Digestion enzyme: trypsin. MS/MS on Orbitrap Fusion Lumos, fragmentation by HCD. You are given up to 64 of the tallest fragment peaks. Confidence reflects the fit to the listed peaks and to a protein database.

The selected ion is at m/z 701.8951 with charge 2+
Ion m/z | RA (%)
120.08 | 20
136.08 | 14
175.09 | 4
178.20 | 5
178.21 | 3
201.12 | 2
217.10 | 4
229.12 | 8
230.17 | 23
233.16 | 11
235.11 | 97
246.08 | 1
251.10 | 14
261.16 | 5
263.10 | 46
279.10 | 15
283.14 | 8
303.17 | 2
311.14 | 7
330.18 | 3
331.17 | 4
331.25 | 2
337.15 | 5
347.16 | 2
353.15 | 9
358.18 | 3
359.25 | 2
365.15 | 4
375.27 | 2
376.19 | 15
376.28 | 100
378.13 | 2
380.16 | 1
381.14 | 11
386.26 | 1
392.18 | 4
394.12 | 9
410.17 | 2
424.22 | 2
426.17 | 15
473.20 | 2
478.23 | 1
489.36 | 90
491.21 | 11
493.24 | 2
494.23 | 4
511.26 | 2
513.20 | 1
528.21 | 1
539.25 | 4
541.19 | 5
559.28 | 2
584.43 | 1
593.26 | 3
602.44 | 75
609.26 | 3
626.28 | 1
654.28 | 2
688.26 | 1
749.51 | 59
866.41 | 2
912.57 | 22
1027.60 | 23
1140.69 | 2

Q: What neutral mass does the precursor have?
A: (m/z − 1.00728) × 2 = 1401.776 Da.

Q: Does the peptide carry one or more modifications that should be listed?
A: Yes. Mods: a TMT 6/10/11-plex tag on K9.

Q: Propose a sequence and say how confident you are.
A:
#1 DFIDYFLIK[TMT6plex] - very high

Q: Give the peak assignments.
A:
  376.28 y1
  489.36 y2
  602.44 y3
  749.51 y4
  912.57 y5
  1027.60 y6
  1140.69 y7
  263.10 b2
  376.19 b3
  491.21 b4
  654.28 b5
  359.25 y1-NH3
  584.43 y3-H2O
  358.18 b3-H2O
  473.20 b4-H2O
  235.11 a2
  626.28 a5
  201.12 internal ID-CO
  229.12 internal ID
  233.16 internal FI-CO
  251.10 internal DY-CO
  261.16 internal FI
  279.10 internal DY
  283.14 internal YF-CO
  311.14 internal YF
  392.18 internal IDY
  424.22 internal YFL
  426.17 internal DYF
  539.25 internal FIDY
  120.08 imm. F
  136.08 imm. Y
  230.17 whole tag

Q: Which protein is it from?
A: Cytochrome P450 2C38 (Cyp2c38, P56655), residues 262 to 270 (other genes whose proteins hold it: 2).